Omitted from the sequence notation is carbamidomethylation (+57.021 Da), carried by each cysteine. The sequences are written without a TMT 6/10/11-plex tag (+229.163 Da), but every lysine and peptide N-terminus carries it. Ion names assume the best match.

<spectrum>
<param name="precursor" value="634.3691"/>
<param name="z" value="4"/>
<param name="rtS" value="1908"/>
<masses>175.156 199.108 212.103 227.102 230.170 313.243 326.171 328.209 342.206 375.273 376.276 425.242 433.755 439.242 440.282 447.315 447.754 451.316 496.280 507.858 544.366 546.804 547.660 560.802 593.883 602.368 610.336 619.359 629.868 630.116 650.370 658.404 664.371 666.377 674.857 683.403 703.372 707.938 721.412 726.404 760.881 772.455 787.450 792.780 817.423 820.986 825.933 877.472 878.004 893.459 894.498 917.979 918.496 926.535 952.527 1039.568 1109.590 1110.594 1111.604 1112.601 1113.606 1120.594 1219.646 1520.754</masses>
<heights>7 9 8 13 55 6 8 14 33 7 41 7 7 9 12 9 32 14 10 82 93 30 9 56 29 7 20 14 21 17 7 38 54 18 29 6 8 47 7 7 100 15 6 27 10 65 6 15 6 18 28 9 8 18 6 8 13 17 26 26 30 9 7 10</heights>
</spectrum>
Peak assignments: y1+ +K at 376.276; y2+ +A at 447.315; y3+ +P at 544.366; y4++ +K at 451.316; y5++ +L at 507.858; y7++ +GD at 593.883; y8++ +E at 658.404; y9++ +V at 707.938; y10++ +E at 772.455; y11++ +P at 820.986; y11+++ at 547.660; y12++ +N at 878.004; y13++ +P at 926.535; b4+ at 683.403; b4++ at 342.206; b6+ +PN at 894.498; b6++ at 447.754; b7++ +P at 496.280; b8+ +E at 1120.594; b8++ at 560.802; b9++ +V at 610.336; b10++ +E at 674.857; b11++ +G at 703.372; b12+ +D at 1520.754; b12++ at 760.881; b13++ +L at 817.423; b14+++ +K at 664.371; b2-NH3+ at 440.282; b4-NH3+ at 666.377; b6-NH3+ at 877.472; b6-NH3++ at 439.242; precursor-H2O++++ at 629.868; precursor-NH3++++ at 630.116; internal PE-CO at 199.108; internal PN at 212.103; internal PE at 227.102; internal PEV at 326.171; cleaved tag at 230.170
Proposed peptide: ARPEPNPEVEGDLKPAK, probability 0.99
Mods: only the fixed ones
Molecular formula: C104[13C]12H191N26[15N]3O33
Monoisotopic mass: 2533.4473 Da
Share of listed intensity explained: 76%
Cleavages seen: 13 of 16
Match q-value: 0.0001
From protein: NADH dehydrogenase [ubiquinone] 1 alpha subcomplex subunit 8 (NDUFA8, A0ABI7XNX2)
Protein's organism: Felis catus
Precursor neutral mass: 2533.447 Da
Order not shown by the fragments: A1-E4

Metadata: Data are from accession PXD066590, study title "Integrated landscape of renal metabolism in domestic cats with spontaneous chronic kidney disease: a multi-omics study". The analysed material came from Felis catus. Sample details: material: kidney medulla. Digested with trypsin. Spectra were acquired on Orbitrap Fusion Lumos.